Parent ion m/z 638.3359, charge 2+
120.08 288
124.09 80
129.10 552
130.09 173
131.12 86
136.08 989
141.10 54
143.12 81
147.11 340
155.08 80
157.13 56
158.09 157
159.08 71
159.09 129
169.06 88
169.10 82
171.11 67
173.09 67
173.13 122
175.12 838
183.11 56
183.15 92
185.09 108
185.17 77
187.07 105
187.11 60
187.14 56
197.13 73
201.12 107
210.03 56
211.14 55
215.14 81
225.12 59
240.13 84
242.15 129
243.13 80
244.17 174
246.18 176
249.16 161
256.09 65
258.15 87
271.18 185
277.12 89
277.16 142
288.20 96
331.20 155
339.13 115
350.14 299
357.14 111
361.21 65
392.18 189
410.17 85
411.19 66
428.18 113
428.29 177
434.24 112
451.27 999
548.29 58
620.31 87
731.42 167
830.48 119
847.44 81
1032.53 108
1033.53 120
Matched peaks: {"147.11": "y1", "244.17": "y2", "331.20": "y3", "731.42": "y7", "830.48": "y8", "451.27": "y9²⁺", "187.07": "b2", "129.10": "y1-H2O", "130.09": "y1-NH3", "169.06": "b2-H2O", "256.09": "b3-H2O", "357.14": "b4-H2O", "428.18": "b5-H2O", "159.08": "a2"}
Candidate peptides:
  (+42.01)-SGSTAVGVMISPK - 0.85
Formula: C54H94N14O19S | Monoisotopic mass: 1274.6540 Da | Explained intensity: 32% | Bond coverage: 7 of 12 | Source protein: Protein phosphatase 1B (PPM1B, O75688) | Species: Homo sapiens

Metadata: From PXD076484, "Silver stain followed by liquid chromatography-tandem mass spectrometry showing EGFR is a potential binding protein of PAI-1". Source organism: Homo sapiens. Sample details: strain: Panc-1; material: pancreatic ductal adenocarcinoma cells; treatment: pull-down with bait Flag-PAI-1; extract: anti-Flag immunoprecipitate. Proteolytic enzyme: trypsin. Mass spectrometer: Q Exactive Plus. Fragmentation method: HCD.